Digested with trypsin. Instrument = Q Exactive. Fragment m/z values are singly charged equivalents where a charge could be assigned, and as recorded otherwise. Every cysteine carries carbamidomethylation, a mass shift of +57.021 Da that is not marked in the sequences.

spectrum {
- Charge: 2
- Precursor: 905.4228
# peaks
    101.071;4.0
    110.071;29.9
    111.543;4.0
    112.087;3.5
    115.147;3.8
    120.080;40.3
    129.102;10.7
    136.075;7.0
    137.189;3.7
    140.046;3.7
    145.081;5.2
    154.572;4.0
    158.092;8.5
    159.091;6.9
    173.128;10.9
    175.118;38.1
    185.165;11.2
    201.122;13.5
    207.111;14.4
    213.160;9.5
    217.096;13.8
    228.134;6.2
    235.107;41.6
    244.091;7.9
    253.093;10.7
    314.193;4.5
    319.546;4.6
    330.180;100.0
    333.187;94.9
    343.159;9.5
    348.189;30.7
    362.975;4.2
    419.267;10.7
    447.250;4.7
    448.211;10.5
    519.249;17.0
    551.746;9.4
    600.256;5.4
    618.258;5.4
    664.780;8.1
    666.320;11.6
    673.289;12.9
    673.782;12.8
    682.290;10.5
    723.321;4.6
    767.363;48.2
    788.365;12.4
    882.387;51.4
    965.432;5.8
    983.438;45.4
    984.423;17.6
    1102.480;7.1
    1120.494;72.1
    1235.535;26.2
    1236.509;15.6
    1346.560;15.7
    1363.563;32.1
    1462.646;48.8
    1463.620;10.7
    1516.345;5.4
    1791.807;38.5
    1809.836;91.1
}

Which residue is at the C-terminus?
Arginine, written R.

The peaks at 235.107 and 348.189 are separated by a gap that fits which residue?
Measured gap 113.082 versus residue mass 113.084: a match to leucine or isoleucine (L/I).

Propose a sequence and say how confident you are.
FSIVQDHTDTFADSAR (0.99)

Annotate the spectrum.
101.071 imm Q; 110.071 imm H; 112.087 imm R-NH3; 120.080 imm F; 158.092 y1-NH3; 173.128 internal-SI-CO; 175.118 y1; 185.165 internal-IV-CO; 201.122 internal-SI; 207.111 a2; 213.160 internal-IV; 217.096 b2-H2O; 228.134 internal-VQ; 235.107 b2; 244.091 internal-QD; 253.093 internal-DH; 330.180 b3-H2O; 333.187 y3; 343.159 internal-VQD; 348.189 b3; 447.250 b4; 448.211 y4; 519.249 y5; 551.746 y10-H2O²⁺; 618.258 y11²⁺; 666.320 y6; 673.289 y12-H2O²⁺; 673.782 y12-NH3²⁺; 682.290 y12²⁺; 723.321 y13-NH3²⁺; 767.363 y7; 788.365 y14²⁺; 882.387 y8; 965.432 y9-H2O; 983.438 y9; 1102.480 y10-H2O; 1120.494 y10; 1235.535 y11; 1346.560 y12-NH3; 1363.563 y12; 1462.646 y13; 1809.836 precursor